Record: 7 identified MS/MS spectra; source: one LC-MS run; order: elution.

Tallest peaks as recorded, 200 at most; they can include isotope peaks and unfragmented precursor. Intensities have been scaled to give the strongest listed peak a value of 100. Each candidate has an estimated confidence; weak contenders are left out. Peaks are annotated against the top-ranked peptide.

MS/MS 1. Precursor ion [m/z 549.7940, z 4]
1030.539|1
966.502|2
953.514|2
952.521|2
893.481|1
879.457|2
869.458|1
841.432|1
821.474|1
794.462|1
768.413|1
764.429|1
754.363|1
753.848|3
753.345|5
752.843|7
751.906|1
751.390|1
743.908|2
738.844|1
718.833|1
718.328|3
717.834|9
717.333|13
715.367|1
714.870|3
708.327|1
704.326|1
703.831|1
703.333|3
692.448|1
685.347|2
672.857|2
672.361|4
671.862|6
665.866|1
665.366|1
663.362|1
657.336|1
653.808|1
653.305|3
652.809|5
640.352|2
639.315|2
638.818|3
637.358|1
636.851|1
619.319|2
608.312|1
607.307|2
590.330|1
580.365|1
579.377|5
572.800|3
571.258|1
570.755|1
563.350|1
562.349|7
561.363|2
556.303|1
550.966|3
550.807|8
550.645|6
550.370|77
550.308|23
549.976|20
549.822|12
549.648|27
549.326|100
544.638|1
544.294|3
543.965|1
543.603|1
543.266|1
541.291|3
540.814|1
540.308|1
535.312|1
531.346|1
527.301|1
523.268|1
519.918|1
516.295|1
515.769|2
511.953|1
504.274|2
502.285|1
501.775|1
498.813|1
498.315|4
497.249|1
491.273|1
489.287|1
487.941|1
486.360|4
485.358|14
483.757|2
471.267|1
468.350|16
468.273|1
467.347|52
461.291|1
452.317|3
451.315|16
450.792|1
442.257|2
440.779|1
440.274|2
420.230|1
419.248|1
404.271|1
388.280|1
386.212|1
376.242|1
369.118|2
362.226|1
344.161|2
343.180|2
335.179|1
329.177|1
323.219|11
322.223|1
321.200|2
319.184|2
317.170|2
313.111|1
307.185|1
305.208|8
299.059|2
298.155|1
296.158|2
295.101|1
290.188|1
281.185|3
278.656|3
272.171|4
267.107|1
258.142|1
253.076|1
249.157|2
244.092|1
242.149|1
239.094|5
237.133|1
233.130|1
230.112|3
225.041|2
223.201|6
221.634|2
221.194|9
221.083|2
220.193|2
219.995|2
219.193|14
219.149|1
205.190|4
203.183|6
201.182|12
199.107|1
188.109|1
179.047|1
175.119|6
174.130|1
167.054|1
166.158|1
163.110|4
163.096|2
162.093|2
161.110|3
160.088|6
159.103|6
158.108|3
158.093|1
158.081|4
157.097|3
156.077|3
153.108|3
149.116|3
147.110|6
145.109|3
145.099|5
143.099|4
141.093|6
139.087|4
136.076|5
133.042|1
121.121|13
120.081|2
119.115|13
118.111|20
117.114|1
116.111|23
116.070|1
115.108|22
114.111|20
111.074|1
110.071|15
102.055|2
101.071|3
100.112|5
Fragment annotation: 451.315 (y1), 579.377 (y2), 290.188 (y2²⁺), 692.448 (y3), 665.366 (b4), 764.429 (b5), 893.481 (b6), 1030.539 (b7), 515.769 (b7²⁺), 544.294 (b8²⁺), 572.800 (b9²⁺), 652.809 (b10²⁺), 717.333 (b11²⁺), 752.843 (b12²⁺), 561.363 (y2-H2O), 562.349 (y2-NH3), 708.327 (b11-H2O²⁺), 101.071 (imm(Q)), 102.055 (imm(E)), 110.071 (imm(H)), 133.042 (imm(C(cam))), 114.111 (reporter), 115.108 (reporter), 116.111 (reporter), 117.114 (reporter), 118.111 (reporter), 119.115 (reporter), 121.121 (reporter), 111.074 (imm(H) 13C), 452.317 (y1 13C), 563.350 (y2-NH3 13C), 717.834 (b11²⁺ 13C), 753.345 (b12²⁺ 13C), 753.848 (b12²⁺ 13C2)
Candidates, best first:
* (itraq8)-SSSVVEHGGC(cam)EALQK(itraq8) - very strong
Calculated monoisotopic mass: 2195.1466 Da | Share of listed intensity explained: 24% | Backbone bonds with an ion: 11 of 14 | Measured neutral mass: 2195.147 Da | Stretches of unproven order: S1-V4

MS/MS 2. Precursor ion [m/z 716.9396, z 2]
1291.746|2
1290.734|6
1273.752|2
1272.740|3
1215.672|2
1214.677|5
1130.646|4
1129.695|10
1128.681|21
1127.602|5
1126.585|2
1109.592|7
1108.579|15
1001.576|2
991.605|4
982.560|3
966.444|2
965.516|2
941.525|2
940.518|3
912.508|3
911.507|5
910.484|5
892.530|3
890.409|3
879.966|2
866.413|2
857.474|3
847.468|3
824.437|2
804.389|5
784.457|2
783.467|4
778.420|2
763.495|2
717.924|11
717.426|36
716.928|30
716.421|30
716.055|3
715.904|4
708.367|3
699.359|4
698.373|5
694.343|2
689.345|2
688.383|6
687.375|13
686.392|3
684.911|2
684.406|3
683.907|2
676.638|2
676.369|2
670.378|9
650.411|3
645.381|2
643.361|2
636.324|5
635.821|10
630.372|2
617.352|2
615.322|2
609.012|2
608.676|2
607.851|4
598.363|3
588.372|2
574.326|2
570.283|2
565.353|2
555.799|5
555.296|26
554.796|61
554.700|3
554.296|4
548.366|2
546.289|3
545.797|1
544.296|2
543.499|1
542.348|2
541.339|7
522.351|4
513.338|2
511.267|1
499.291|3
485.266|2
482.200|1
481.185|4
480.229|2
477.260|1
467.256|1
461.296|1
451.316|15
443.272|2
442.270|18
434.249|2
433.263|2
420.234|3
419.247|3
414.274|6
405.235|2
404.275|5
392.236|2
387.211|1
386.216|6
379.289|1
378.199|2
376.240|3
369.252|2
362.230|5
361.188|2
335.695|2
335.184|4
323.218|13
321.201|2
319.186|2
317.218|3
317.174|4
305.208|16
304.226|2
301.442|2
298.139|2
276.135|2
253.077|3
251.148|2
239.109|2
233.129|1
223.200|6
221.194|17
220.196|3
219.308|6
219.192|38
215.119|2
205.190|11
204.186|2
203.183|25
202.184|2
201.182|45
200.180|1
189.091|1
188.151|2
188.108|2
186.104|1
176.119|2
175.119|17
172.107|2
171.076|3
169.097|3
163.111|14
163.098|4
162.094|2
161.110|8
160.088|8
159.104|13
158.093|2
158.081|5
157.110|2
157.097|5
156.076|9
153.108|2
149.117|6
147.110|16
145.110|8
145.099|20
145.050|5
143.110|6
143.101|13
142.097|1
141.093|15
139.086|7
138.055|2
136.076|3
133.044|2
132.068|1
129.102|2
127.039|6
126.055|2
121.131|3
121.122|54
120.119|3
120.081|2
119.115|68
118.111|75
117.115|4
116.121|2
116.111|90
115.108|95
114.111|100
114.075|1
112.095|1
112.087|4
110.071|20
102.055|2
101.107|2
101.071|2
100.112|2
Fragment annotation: 451.316 (y1), 522.351 (y2), 650.411 (y3), 763.495 (y4), 892.530 (y5), 991.605 (y6), 442.270 (b1), 541.339 (b2), 670.378 (b3), 783.467 (b4), 392.236 (b4²⁺), 982.560 (b6), 414.274 (a1), 513.338 (a2), 101.071 (imm(Q)), 102.055 (imm(E)), 110.071 (imm(H)), 114.111 (reporter), 115.108 (reporter), 116.111 (reporter), 116.121 (reporter), 117.115 (reporter), 118.111 (reporter), 119.115 (reporter), 120.119 (reporter), 121.122 (reporter), 443.272 (b1 13C), 542.348 (b2 13C)
Candidates, best first:
* (itraq8)-HVEIQAK(itraq8) - strong
Calculated monoisotopic mass: 1431.8659 Da | Share of listed intensity explained: 39% | Backbone bonds with an ion: 6 of 6 | Measured neutral mass: 1431.865 Da | Stretches of unproven order: none

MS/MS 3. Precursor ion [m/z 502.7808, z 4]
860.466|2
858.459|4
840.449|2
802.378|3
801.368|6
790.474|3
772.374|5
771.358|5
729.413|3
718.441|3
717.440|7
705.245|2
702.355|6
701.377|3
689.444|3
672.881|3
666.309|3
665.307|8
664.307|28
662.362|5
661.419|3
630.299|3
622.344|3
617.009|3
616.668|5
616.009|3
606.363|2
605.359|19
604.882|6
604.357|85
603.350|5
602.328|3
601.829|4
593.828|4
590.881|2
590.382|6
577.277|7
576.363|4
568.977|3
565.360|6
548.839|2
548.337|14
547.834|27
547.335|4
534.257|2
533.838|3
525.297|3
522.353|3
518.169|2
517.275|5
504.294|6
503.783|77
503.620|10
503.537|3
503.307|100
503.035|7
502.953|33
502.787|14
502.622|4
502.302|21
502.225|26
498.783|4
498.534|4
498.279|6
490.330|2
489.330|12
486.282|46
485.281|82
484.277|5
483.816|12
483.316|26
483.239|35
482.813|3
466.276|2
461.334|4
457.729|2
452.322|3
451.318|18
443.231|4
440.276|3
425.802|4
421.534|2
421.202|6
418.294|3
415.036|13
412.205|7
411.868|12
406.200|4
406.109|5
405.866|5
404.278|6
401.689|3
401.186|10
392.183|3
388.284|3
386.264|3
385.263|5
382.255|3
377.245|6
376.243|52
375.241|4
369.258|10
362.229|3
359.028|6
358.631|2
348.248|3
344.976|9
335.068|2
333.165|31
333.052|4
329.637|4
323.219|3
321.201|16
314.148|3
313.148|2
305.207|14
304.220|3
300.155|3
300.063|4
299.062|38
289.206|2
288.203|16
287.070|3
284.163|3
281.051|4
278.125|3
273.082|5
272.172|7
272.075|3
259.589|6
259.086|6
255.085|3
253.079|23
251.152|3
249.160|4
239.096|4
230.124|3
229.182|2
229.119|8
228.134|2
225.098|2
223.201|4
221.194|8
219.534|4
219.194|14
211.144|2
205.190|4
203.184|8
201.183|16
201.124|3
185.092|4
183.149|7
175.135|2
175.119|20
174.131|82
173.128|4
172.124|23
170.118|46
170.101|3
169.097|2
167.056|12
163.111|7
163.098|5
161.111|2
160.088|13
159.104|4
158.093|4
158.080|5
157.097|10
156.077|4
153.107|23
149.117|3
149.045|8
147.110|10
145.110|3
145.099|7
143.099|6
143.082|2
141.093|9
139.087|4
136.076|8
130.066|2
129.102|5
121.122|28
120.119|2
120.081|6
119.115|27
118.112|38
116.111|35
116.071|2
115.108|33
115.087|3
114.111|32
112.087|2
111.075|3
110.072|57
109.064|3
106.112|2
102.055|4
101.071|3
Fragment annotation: 175.119 (y1), 288.203 (y2), 577.277 (y4), 664.307 (y5), 801.368 (y6), 401.186 (y6²⁺), 457.729 (y7²⁺), 369.258 (b1²⁺), 425.802 (b2²⁺), 483.316 (b3²⁺), 547.834 (b4²⁺), 158.093 (y1-NH3), 392.183 (y6-H2O²⁺), 498.279 (prec-H2O⁴⁺), 502.787 (prec⁴⁺), 102.055 (imm(E)), 110.072 (imm(H)), 112.087 (imm(R-NH3)), 114.111 (reporter), 115.108 (reporter), 116.111 (reporter), 118.112 (reporter), 119.115 (reporter), 120.119 (reporter), 121.122 (reporter), 111.075 (imm(H) 13C), 289.206 (y2 13C), 401.689 (y6²⁺ 13C), 483.816 (b3²⁺ 13C), 498.534 (prec-H2O⁴⁺ 13C), 498.783 (prec-H2O⁴⁺ 13C2), 503.035 (prec⁴⁺ 13C), 548.337 (b4²⁺ 13C), 548.839 (b4²⁺ 13C2), 665.307 (y5 13C), 666.309 (y5 13C2), 802.378 (y6 13C)
Candidates, best first:
* (itraq8)-K(itraq8)LDELHSC(cam)EIR - very strong
Calculated monoisotopic mass: 2007.1033 Da | Share of listed intensity explained: 25% | Backbone bonds with an ion: 9 of 10 | Measured neutral mass: 2007.094 Da | Stretches of unproven order: C8-E9

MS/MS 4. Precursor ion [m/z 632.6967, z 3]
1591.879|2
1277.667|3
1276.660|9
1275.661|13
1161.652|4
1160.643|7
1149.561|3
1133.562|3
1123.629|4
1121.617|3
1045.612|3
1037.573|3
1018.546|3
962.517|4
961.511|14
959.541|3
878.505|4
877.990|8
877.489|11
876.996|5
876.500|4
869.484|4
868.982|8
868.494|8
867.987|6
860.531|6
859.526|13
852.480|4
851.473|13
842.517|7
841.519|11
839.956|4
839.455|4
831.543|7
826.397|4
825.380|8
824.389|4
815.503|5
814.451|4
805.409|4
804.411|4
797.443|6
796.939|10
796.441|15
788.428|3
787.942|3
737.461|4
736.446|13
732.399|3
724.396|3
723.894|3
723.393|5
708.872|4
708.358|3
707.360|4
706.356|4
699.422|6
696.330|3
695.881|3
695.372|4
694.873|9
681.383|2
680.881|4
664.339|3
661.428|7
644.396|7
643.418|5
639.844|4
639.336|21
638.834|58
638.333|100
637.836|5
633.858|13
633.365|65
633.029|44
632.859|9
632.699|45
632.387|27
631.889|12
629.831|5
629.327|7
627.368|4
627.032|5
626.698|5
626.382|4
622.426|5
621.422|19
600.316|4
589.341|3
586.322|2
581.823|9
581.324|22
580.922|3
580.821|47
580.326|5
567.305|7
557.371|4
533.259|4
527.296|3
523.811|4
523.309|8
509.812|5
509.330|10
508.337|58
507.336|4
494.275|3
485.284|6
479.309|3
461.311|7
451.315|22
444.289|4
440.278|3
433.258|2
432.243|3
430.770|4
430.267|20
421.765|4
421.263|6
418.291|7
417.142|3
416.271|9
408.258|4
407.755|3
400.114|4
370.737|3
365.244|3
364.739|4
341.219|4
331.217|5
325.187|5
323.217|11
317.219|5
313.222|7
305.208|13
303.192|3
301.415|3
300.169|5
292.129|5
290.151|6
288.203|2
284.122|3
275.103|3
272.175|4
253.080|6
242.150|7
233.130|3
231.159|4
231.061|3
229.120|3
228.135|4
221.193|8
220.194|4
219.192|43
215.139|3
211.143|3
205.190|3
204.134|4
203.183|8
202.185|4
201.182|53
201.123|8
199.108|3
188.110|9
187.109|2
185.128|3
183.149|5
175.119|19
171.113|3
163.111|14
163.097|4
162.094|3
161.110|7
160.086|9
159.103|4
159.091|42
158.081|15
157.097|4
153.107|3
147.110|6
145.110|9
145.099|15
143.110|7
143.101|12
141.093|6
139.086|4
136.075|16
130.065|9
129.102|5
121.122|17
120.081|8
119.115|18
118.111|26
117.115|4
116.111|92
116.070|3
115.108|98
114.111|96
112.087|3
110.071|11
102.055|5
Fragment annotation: 451.315 (y1), 508.337 (y2), 621.422 (y3), 736.446 (y4), 851.473 (y5), 461.311 (b1), 231.159 (b1²⁺), 661.428 (b3), 331.217 (b3²⁺), 859.526 (b5), 430.267 (b5²⁺), 1045.612 (b6), 523.309 (b6²⁺), 1160.643 (b7), 580.821 (b7²⁺), 1275.661 (b8), 638.333 (b8²⁺), 694.873 (b9²⁺), 723.393 (b10²⁺), 557.371 (b2-NH3), 643.418 (b3-H2O), 644.396 (b3-NH3), 370.737 (b4-H2O²⁺), 841.519 (b5-H2O), 421.263 (b5-H2O²⁺), 629.327 (b8-H2O²⁺), 626.698 (prec-H2O³⁺), 632.699 (prec³⁺), 171.113 (internal LG), 199.108 (internal PT), 201.123 (internal LS), 231.061 (internal DD), 112.087 (imm(R-NH3)), 159.091 (imm(W)), 114.111 (reporter), 115.108 (reporter), 116.111 (reporter), 117.115 (reporter), 118.111 (reporter), 119.115 (reporter), 121.122 (reporter), 421.765 (b5-H2O²⁺ 13C), 430.770 (b5²⁺ 13C), 523.811 (b6²⁺ 13C), 581.324 (b7²⁺ 13C), 581.823 (b7²⁺ 13C2), 622.426 (y3 13C), 627.032 (prec-H2O³⁺ 13C), 627.368 (prec-H2O³⁺ 13C2), 629.831 (b8-H2O²⁺ 13C), 633.029 (prec³⁺ 13C), 633.365 (prec³⁺ 13C2), 638.834 (b8²⁺ 13C), 639.336 (b8²⁺ 13C2), 695.372 (b9²⁺ 13C), 723.894 (b10²⁺ 13C), 724.396 (b10²⁺ 13C2), 842.517 (b5-H2O 13C), 852.480 (y5 13C), 860.531 (b5 13C), 1161.652 (b7 13C), 1276.660 (b8 13C), 1277.667 (b8 13C2)
Candidates, best first:
* (itraq8)-RLSPTWDDLGK(itraq8) - very strong
Calculated monoisotopic mass: 1895.0726 Da | Share of listed intensity explained: 58% | Backbone bonds with an ion: 8 of 10 | Measured neutral mass: 1895.068 Da | Stretches of unproven order: L2-S3, P4-T5

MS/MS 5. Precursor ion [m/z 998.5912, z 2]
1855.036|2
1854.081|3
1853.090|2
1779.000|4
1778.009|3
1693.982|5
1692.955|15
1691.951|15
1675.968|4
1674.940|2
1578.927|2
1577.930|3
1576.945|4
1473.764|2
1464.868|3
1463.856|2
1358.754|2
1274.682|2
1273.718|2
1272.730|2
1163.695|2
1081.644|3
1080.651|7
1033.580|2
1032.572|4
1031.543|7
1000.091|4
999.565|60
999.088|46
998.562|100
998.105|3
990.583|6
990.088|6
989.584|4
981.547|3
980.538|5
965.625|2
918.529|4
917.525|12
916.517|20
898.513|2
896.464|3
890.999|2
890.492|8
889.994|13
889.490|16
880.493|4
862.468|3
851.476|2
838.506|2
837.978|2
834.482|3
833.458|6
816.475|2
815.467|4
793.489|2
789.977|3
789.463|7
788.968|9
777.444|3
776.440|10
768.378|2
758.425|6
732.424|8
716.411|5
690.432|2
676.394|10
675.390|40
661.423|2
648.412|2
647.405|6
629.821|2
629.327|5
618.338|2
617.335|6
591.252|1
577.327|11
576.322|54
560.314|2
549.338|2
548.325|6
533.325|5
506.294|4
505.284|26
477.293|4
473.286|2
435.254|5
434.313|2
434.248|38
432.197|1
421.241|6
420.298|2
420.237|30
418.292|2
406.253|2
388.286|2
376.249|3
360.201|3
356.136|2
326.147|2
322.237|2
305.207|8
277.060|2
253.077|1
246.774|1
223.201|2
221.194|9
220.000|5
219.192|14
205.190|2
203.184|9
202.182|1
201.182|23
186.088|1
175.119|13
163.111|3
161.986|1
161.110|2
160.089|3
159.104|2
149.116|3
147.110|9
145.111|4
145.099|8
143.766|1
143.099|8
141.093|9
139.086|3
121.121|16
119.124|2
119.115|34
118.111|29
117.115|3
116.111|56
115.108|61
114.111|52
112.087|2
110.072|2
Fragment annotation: 175.119 (y1), 360.201 (y3), 473.286 (y4), 560.314 (y5), 617.335 (y6), 716.411 (y7), 815.467 (y8), 916.517 (y9), 1031.543 (y10), 1463.856 (y11), 732.424 (y11²⁺), 1576.945 (y12), 788.968 (y12²⁺), 420.237 (b1), 533.325 (b2), 965.625 (b3), 1080.651 (b4), 690.432 (b7²⁺), 1693.982 (b11), 898.513 (y9-H2O), 1163.695 (b5-H2O), 1675.968 (b11-H2O), 838.506 (b11-H2O²⁺), 989.584 (prec-H2O²⁺), 990.088 (prec-NH3²⁺), 112.087 (imm(R-NH3)), 114.111 (reporter), 115.108 (reporter), 116.111 (reporter), 117.115 (reporter), 118.111 (reporter), 119.115 (reporter), 121.121 (reporter), 421.241 (b1 13C), 618.338 (y6 13C), 789.463 (y12²⁺ 13C), 816.475 (y8 13C), 917.525 (y9 13C), 918.529 (y9 13C2), 990.583 (prec-NH3²⁺ 13C), 1464.868 (y11 13C)
Candidates, best first:
* (itraq8)-DIK(itraq8)DTVVGSLGQR - very strong
Calculated monoisotopic mass: 1995.1574 Da | Share of listed intensity explained: 37% | Backbone bonds with an ion: 12 of 12 | Measured neutral mass: 1995.168 Da | Stretches of unproven order: none

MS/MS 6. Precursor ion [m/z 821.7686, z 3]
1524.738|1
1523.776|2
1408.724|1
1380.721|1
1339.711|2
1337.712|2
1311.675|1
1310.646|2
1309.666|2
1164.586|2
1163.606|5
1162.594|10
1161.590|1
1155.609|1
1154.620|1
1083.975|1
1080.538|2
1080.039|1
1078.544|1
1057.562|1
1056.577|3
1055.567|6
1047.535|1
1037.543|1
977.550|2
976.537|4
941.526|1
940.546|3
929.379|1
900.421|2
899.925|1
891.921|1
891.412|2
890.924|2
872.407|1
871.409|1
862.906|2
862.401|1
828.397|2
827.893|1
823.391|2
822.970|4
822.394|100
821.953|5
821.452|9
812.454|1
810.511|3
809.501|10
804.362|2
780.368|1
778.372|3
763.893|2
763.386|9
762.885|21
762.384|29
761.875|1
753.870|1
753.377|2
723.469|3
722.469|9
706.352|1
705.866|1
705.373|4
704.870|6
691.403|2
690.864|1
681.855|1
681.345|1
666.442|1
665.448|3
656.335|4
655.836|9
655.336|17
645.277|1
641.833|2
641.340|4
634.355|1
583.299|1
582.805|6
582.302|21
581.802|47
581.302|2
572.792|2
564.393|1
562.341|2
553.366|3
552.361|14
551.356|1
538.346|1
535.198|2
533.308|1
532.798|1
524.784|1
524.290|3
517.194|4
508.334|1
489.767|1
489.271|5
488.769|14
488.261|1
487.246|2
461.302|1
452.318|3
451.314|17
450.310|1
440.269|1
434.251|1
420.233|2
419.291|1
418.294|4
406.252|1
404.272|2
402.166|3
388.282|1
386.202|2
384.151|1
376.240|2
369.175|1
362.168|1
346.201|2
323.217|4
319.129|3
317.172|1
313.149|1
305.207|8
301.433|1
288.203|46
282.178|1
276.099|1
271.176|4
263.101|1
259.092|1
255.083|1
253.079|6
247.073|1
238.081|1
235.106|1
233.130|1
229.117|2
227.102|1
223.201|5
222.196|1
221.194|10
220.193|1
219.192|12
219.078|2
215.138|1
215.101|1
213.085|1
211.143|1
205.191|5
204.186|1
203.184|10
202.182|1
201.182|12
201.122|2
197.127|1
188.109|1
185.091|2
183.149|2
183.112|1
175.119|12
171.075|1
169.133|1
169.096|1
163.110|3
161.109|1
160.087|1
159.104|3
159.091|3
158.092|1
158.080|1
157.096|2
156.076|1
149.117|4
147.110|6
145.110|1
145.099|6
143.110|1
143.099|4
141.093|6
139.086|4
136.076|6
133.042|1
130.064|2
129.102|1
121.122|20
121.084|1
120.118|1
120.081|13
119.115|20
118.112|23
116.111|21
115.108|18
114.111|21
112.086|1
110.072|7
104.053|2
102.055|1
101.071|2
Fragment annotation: 451.314 (y1), 552.361 (y2), 665.448 (y3), 722.469 (y4), 809.501 (y5), 940.546 (y6), 1055.567 (y7), 1154.620 (y8), 691.403 (b3), 346.201 (b3²⁺), 976.537 (b6), 488.769 (b6²⁺), 524.290 (b7²⁺), 1162.594 (b8), 581.802 (b8²⁺), 1309.666 (b9), 655.336 (b9²⁺), 1408.724 (b10), 704.870 (b10²⁺), 1523.776 (b11), 762.384 (b11²⁺), 827.893 (b12²⁺), 871.409 (b13²⁺), 899.925 (b14²⁺), 1037.543 (y7-H2O), 572.792 (b8-H2O²⁺), 753.377 (b11-H2O²⁺), 862.401 (b13-H2O²⁺), 862.906 (b13-NH3²⁺), 890.924 (b14-H2O²⁺), 891.412 (b14-NH3²⁺), 197.127 (internal LT-H2O), 215.101 (internal VD), 215.138 (internal LT), 219.078 (internal MS), 235.106 (internal DF-CO), 247.073 (internal DM), 263.101 (internal DF), 276.099 (internal MSG), 362.168 (internal DFV), 102.055 (imm(E)), 104.053 (imm(M)), 112.086 (imm(R-NH3)), 114.111 (reporter), 115.108 (reporter), 116.111 (reporter), 118.112 (reporter), 119.115 (reporter), 120.118 (reporter), 121.122 (reporter), 452.318 (y1 13C), 489.271 (b6²⁺ 13C), 553.366 (y2 13C), 582.302 (b8²⁺ 13C), 582.805 (b8²⁺ 13C2), 655.836 (b9²⁺ 13C), 656.335 (b9²⁺ 13C2), 705.373 (b10²⁺ 13C), 723.469 (y4 13C), 762.885 (b11²⁺ 13C), 763.386 (b11²⁺ 13C2), 763.893 (b11²⁺ 13C3), 810.511 (y5 13C), 828.397 (b12²⁺ 13C), 891.921 (b14-NH3²⁺ 13C), 900.421 (b14²⁺ 13C), 1056.577 (y7 13C), 1163.606 (b8 13C)
Candidates, best first:
* (itraq8)-RTELGDADFVDMSGLTK(itraq8) - very strong
Calculated monoisotopic mass: 2462.2936 Da | Share of listed intensity explained: 50% | Backbone bonds with an ion: 12 of 16 | Measured neutral mass: 2462.284 Da | Stretches of unproven order: R1-E3, L4-D6

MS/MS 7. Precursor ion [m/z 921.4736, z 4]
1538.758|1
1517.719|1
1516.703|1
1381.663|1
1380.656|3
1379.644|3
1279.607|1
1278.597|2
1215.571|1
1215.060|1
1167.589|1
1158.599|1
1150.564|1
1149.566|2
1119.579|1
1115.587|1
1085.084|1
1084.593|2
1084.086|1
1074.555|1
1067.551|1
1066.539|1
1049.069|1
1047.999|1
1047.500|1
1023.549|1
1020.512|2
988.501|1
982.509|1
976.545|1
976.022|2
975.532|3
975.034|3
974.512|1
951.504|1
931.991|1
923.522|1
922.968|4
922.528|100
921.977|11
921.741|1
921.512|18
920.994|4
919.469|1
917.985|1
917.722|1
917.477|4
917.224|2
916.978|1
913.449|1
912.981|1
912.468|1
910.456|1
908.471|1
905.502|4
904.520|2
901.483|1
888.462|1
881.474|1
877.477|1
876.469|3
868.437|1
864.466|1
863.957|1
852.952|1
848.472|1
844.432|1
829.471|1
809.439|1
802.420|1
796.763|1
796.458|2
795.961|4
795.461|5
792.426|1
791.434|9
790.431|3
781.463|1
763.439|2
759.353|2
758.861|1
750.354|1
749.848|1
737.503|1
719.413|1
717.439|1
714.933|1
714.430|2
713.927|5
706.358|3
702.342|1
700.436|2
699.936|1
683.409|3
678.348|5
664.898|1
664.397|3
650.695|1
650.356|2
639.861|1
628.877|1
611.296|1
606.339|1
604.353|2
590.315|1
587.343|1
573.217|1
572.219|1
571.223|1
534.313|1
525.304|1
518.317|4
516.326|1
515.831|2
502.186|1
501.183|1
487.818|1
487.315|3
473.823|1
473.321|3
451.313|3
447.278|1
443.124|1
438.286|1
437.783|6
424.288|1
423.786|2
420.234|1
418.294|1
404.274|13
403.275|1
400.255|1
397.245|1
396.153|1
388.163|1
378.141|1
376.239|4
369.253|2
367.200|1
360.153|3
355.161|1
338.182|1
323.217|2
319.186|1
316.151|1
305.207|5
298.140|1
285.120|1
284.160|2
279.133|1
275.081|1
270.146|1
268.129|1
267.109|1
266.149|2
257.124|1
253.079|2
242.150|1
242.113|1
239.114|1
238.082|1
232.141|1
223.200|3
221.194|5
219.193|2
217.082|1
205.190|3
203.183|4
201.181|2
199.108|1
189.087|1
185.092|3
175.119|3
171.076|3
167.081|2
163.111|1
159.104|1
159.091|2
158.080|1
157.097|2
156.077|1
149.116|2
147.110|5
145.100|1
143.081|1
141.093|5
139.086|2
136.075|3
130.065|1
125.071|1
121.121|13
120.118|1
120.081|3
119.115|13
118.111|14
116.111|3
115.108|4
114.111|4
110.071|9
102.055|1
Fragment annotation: 175.119 (y1), 232.141 (y2), 590.315 (y5), 790.431 (y7), 919.469 (y8), 1020.512 (y9), 1149.566 (y10), 1278.597 (y11), 1379.644 (y12), 1516.703 (y13), 758.861 (y13²⁺), 737.503 (b1), 369.253 (b1²⁺), 437.783 (b2²⁺), 487.315 (b3²⁺), 515.831 (b4²⁺), 628.877 (b6²⁺), 664.397 (b7²⁺), 713.927 (b8²⁺), 795.461 (b9²⁺), 975.034 (b12²⁺), 650.356 (b12³⁺), 1084.086 (b14²⁺), 802.420 (b16³⁺), 888.462 (b18³⁺), 749.848 (y13-H2O²⁺), 750.354 (y13-NH3²⁺), 1538.758 (b22-NH3²⁺), 916.978 (prec-H2O⁴⁺), 917.224 (prec-NH3⁴⁺), 298.140 (internal PEA), 355.161 (internal GPEA), 360.153 (internal PFD), 102.055 (imm(E)), 110.071 (imm(H)), 136.075 (imm(Y)), 114.111 (reporter), 115.108 (reporter), 116.111 (reporter), 118.111 (reporter), 119.115 (reporter), 120.118 (reporter), 121.121 (reporter), 438.286 (b2²⁺ 13C), 487.818 (b3²⁺ 13C), 650.695 (b12³⁺ 13C), 664.898 (b7²⁺ 13C), 714.430 (b8²⁺ 13C), 714.933 (b8²⁺ 13C2), 795.961 (b9²⁺ 13C), 796.458 (b9²⁺ 13C2), 917.477 (prec-NH3⁴⁺ 13C), 917.722 (prec-NH3⁴⁺ 13C2), 975.532 (b12²⁺ 13C), 1084.593 (b14²⁺ 13C), 1150.564 (y10 13C), 1279.607 (y11 13C), 1380.656 (y12 13C), 1381.663 (y12 13C2), 1517.719 (y13 13C)
Candidates, best first:
* (itraq8)-K(itraq8)HVGPEAVYPFDFAHTEETESIMQVGR - very strong
Calculated monoisotopic mass: 3681.8711 Da | Share of listed intensity explained: 31% | Backbone bonds with an ion: 19 of 26 | Measured neutral mass: 3681.865 Da | Stretches of unproven order: P5-E6, P10-D12, F13-A14, S21-I22, M23-V25

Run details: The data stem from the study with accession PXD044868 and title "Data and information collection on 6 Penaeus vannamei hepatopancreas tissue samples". Sample from Penaeus vannamei. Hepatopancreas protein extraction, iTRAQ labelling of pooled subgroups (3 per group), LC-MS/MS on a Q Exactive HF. Sample details: material: hepatopancreas; treatment: white spot syndrome virus infection; time: 12 h post infection. Proteolytic enzyme: trypsin. Acquired on Q Exactive HF.